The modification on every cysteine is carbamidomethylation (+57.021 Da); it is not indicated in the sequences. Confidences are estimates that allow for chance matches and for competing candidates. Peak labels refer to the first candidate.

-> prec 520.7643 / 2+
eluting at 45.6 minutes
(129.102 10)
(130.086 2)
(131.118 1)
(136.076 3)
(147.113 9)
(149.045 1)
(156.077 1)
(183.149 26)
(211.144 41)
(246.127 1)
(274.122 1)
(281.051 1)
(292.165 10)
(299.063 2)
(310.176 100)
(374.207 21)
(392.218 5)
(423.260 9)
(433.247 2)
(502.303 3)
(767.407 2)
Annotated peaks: [(767.407, "y8"), (274.122, "b2"), (156.077, "y1"), (246.127, "a2")]
Suggested sequence: LCIEGVGGVH
Match confidence: 0.35
Runners-up: anything else (prob. 0.65)

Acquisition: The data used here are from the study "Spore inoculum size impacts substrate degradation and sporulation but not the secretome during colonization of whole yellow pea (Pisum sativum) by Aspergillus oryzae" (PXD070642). Species listed for the study: Lathyrus oleraceus and Aspergillus oryzae RIB40. Conditions of this sample: material: aqueous extract of colonized pea; time: 7 days; medium: whole yellow pea (solid-state fermentation). Proteolysis: trypsin. The instrument used was Orbitrap Exploris 480.